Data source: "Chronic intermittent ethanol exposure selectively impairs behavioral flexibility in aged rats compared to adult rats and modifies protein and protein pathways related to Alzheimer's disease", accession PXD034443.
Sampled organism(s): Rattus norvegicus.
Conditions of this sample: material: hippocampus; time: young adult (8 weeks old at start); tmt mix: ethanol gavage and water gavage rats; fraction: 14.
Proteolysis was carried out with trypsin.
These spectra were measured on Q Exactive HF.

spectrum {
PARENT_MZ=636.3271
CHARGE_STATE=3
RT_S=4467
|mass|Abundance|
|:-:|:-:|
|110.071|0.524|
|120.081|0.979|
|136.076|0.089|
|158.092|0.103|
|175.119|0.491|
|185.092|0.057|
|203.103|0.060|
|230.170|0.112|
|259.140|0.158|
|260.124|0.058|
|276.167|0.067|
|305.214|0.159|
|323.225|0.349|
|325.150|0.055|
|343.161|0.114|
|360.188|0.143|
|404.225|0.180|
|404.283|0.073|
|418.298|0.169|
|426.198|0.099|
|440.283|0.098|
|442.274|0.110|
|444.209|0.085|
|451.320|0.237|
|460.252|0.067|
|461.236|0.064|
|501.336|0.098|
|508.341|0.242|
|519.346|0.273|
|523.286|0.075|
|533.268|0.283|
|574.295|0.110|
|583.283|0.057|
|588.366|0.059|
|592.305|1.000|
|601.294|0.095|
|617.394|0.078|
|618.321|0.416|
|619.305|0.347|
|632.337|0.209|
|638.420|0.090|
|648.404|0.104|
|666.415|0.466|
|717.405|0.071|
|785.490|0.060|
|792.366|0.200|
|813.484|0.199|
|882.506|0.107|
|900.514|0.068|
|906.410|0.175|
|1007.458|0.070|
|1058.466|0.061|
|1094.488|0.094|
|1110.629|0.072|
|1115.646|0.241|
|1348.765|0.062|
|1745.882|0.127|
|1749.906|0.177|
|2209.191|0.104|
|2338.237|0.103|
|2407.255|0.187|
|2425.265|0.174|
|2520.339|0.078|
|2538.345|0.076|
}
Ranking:
#1 [TMTpro]-ITFFSTNC[Carbamidomethyl]VEGTAR	95%
PTMs: a TMTpro tag on the N-terminus and carbamidomethylation on C8; Precursor error: +0.8 ppm; Bond coverage: 11 of 13; From protein: Sodium/potassium-transporting ATPase subunit alpha-3 (Atp1a3, P06687); Location: 232-245; Protein's organism: Rattus norvegicus; Precursor neutral mass: 1905.959 Da; Cleavage: one end was not made by the enzyme
Marked peaks: 120.081 imm F, 158.092 y1-NH3, 175.119 y1, 305.214 whole tag, 404.225 y4, 418.298 b1, 501.336 b2-H2O, 519.346 b2, 533.268 y5, 632.337 y6, 638.420 a3, 648.404 b3-H2O, 666.415 b3, 785.490 a4, 792.366 y7, 813.484 b4, 882.506 b5-H2O, 900.514 b5, 906.410 y8, 1007.458 y9, 1094.488 y10